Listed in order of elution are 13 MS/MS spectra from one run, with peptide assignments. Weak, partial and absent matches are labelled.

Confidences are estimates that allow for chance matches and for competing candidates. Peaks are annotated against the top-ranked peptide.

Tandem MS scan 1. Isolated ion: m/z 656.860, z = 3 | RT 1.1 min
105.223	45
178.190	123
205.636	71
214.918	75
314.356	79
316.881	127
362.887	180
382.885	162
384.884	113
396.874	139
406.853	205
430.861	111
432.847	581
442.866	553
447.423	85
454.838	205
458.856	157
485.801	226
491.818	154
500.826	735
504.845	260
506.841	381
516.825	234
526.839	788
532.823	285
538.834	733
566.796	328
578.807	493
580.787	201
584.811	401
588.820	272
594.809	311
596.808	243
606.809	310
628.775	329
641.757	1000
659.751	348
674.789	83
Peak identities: nothing assigned
Hits: none found

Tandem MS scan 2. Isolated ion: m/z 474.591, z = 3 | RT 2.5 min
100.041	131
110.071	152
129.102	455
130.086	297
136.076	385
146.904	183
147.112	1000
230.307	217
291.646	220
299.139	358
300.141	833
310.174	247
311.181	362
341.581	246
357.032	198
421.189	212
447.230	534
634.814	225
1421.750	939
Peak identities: nothing assigned
Hits: no reliable match

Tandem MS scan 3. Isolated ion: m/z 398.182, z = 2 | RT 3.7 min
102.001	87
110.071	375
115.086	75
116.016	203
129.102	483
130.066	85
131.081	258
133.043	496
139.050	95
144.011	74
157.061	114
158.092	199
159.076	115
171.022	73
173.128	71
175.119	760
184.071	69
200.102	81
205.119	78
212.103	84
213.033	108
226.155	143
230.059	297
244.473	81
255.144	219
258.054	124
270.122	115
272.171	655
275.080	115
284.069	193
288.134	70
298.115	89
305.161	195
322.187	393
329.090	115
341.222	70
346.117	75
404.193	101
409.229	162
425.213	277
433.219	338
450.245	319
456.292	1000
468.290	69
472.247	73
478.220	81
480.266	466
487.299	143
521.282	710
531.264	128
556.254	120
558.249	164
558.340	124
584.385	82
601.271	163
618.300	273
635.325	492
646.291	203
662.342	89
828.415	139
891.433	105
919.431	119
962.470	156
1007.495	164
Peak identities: nothing assigned
Hits: unknown

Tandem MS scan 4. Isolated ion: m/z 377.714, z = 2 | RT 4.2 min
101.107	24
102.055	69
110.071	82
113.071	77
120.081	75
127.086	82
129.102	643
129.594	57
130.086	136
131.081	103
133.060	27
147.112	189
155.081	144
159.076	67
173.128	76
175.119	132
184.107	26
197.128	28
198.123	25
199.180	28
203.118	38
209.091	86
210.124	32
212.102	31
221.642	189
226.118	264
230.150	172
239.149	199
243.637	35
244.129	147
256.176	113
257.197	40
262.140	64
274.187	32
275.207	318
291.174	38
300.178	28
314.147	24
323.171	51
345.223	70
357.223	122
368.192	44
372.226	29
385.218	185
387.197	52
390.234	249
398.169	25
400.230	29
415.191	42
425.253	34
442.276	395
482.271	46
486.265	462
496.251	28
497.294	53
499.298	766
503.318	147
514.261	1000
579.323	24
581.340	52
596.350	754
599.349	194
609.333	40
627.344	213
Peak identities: 175.12: y_1 +R; 274.19: y_2 +V; 345.22: y_3 +A; 442.28: y_4 +P; 221.64: y_4++; 499.30: y_5 +G; 596.35: y_6 +P; 159.08: b_2 +GT; 256.18: y_2-H2O; 425.25: y_4-NH3; 482.27: y_5-NH3; 579.32: y_6-NH3; 131.08: a_2; 226.12: GPA internal; 323.17: PGPA internal
Hits:
1. GTPGPAVR	95%

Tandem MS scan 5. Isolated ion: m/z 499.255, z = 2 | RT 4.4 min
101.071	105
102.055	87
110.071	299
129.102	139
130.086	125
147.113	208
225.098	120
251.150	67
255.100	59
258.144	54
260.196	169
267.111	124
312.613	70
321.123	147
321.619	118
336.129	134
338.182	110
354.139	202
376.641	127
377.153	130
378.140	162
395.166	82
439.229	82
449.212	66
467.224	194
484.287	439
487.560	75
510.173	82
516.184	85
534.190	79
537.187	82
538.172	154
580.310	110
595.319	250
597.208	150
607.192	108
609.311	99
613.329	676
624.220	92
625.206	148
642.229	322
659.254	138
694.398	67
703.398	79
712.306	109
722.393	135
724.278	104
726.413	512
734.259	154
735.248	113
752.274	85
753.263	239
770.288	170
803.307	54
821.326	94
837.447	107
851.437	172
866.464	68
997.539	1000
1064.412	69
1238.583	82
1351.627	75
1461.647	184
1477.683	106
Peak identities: nothing assigned
Hits: unidentified

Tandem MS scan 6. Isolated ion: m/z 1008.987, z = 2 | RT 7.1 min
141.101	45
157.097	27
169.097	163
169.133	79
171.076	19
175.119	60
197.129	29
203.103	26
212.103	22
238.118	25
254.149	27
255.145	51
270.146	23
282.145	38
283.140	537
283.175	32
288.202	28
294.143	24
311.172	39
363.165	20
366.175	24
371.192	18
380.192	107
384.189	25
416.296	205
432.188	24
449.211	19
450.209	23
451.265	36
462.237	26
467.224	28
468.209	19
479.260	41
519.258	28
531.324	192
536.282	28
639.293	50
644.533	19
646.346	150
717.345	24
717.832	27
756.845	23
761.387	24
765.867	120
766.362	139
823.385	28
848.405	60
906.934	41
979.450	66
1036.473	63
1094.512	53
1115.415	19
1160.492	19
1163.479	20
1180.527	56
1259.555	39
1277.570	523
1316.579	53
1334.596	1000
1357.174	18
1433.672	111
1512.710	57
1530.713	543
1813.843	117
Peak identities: nothing assigned
Hits: none found

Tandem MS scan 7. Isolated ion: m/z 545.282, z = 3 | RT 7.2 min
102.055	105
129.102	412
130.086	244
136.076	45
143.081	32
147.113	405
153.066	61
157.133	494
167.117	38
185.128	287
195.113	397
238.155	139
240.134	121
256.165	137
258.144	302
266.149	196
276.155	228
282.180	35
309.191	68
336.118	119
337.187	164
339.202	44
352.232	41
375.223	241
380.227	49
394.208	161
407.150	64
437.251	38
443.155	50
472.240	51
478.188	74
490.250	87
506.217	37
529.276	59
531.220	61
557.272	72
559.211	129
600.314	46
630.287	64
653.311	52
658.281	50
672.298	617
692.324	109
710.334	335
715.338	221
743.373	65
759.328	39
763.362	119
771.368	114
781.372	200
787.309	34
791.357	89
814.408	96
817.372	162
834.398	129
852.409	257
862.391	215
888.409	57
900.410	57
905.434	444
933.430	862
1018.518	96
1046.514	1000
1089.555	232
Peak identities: nothing assigned
Hits: no peptide assigned

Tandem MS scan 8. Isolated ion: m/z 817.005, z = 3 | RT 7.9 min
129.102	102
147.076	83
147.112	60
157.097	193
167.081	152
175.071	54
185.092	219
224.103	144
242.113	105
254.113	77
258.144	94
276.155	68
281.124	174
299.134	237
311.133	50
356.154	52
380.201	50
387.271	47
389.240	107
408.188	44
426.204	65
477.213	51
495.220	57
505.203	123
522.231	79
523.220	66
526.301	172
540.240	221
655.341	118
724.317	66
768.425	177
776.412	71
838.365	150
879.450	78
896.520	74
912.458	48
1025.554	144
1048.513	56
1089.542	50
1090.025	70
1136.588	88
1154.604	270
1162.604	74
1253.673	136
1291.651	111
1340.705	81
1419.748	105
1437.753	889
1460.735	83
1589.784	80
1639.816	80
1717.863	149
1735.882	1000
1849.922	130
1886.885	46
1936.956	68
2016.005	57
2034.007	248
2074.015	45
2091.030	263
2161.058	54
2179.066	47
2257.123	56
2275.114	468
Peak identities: nothing assigned
Hits: unassigned
Some peaks fit a peptide that may have been co-isolated: SSPSGPSNPSNPSVEEKLEHLEK (3+, m/z 817.07): 147.11: y_1; 175.07: b_2; 276.16: y_2; 389.24: y_3; 526.30: y_4; 655.34: y_5; 768.43: y_6; 896.52: y_7; 1154.60: y_9; 1253.67: y_10; 1340.71: y_11; 1437.75: y_12; 1735.88: y_15; 1849.92: y_16; 1936.96: y_17; 2034.01: y_18; 2091.03: y_19; 2275.11: y_21

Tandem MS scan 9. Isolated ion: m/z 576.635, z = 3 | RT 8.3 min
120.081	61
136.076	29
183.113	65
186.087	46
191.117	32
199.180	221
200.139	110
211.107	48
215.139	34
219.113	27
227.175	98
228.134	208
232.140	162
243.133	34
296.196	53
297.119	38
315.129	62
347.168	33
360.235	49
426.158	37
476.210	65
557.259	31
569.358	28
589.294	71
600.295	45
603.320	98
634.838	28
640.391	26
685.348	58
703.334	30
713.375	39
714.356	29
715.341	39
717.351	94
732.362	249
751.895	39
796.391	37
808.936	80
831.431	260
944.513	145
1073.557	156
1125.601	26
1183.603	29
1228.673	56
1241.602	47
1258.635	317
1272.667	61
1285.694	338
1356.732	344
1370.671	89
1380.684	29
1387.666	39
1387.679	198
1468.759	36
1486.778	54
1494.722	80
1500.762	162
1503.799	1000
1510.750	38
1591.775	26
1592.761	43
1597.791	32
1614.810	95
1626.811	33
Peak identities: nothing assigned
Hits: unassigned

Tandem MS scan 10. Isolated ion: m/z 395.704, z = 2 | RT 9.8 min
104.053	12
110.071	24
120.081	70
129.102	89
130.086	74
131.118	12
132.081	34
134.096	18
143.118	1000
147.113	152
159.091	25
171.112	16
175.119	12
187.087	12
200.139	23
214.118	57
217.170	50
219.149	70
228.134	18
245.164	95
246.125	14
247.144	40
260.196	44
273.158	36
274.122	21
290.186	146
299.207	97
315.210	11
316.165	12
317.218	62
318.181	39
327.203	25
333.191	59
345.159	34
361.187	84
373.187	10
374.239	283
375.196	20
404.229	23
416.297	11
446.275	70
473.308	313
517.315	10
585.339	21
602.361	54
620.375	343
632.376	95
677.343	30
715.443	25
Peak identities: nothing assigned
Hits: unassigned

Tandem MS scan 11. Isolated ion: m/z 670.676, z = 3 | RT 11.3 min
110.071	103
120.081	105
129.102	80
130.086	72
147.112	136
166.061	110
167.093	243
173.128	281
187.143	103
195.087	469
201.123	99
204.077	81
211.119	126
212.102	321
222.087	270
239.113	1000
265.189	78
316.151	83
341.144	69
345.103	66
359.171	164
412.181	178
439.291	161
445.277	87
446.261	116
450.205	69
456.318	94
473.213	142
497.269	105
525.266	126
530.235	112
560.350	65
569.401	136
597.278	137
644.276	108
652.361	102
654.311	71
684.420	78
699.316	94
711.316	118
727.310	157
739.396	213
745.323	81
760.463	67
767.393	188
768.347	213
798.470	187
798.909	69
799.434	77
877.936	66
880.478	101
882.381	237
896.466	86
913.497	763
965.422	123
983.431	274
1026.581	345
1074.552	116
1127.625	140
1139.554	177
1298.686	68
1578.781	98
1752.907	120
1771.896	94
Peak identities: nothing assigned
Hits: none found

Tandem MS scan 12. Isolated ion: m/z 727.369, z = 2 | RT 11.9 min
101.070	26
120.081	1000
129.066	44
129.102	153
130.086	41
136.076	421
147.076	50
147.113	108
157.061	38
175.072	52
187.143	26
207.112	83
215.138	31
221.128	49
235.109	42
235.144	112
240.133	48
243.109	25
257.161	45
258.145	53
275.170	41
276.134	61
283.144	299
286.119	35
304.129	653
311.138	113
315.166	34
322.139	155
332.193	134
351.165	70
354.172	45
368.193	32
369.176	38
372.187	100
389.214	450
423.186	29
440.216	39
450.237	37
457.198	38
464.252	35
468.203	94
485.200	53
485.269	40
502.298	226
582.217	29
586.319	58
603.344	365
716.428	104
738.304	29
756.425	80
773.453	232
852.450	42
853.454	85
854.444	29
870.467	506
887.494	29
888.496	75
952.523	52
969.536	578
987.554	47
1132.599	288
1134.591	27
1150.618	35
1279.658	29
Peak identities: nothing assigned
Hits: unassigned

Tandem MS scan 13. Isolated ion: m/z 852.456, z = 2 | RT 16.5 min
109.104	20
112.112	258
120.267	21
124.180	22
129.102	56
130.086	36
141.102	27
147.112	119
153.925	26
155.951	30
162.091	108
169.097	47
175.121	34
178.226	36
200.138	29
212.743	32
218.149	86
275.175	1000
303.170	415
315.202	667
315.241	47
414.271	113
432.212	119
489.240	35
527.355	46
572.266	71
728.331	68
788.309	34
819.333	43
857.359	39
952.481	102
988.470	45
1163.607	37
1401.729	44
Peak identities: nothing assigned
Hits: no peptide assigned

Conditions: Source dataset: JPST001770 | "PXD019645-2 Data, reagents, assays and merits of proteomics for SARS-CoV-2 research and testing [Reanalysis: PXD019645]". Proteins were digested with trypsin. Which instrument? Orbitrap Fusion Lumos.